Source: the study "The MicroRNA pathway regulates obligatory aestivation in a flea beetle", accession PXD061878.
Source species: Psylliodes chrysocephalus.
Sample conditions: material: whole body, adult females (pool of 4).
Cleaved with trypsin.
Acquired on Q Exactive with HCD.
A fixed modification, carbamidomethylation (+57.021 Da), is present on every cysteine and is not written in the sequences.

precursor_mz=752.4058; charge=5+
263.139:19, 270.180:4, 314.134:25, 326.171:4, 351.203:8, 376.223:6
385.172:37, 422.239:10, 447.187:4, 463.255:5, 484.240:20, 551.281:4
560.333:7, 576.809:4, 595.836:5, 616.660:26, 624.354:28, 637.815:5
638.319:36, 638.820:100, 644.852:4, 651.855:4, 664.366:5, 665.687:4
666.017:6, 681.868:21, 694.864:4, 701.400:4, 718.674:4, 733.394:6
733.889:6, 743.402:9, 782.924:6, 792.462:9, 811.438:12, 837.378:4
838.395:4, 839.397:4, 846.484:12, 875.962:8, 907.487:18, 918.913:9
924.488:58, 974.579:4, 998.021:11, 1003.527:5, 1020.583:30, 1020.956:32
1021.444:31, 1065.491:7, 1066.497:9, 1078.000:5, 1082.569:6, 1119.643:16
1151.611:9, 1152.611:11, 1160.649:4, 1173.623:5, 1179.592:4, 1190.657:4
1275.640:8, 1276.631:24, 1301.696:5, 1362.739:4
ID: VYISPAVGDAHLLEVAQFPEGYIQADKPSQFIVR
Probability correct: 0.90
Precursor error: +10.9 ppm; Intensity explained: 25%; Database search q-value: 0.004; Taxon: Psylliodes chrysocephalus
What each peak is:
263.139:19 "b2", 270.180:4 "unknown", 314.134:25 "unknown", 326.171:4 "unknown", 351.203:8 "unknown", 376.223:6 "b3"
385.172:37 "unknown", 422.239:10 "unknown", 447.187:4 "internal PEGY", 463.255:5 "b4", 484.240:20 "unknown", 551.281:4 "unknown"
560.333:7 "unknown", 576.809:4 "unknown", 595.836:5 "unknown", 616.660:26 "y16³⁺", 624.354:28 "unknown", 637.815:5 "unknown"
638.319:36 "unknown", 638.820:100 "unknown", 644.852:4 "y11²⁺", 651.855:4 "unknown", 664.366:5 "unknown", 665.687:4 "y17³⁺"
666.017:6 "y17³⁺+i", 681.868:21 "unknown", 694.864:4 "unknown", 701.400:4 "y12²⁺", 718.674:4 "unknown", 733.394:6 "b14²⁺"
733.889:6 "b14²⁺+i", 743.402:9 "unknown", 782.924:6 "b15²⁺", 792.462:9 "unknown", 811.438:12 "y14²⁺", 837.378:4 "unknown"
838.395:4 "unknown", 839.397:4 "unknown", 846.484:12 "y7", 875.962:8 "y15²⁺", 907.487:18 "unknown", 918.913:9 "unknown"
924.488:58 "y16²⁺", 974.579:4 "y8", 998.021:11 "y17²⁺", 1003.527:5 "unknown", 1020.583:30 "unknown", 1020.956:32 "unknown"
1021.444:31 "unknown", 1065.491:7 "unknown", 1066.497:9 "unknown", 1078.000:5 "unknown", 1082.569:6 "unknown", 1119.643:16 "unknown"
1151.611:9 "unknown", 1152.611:11 "unknown", 1160.649:4 "y10", 1173.623:5 "unknown", 1179.592:4 "unknown", 1190.657:4 "unknown"
1275.640:8 "unknown", 1276.631:24 "unknown", 1301.696:5 "unknown", 1362.739:4 "unknown"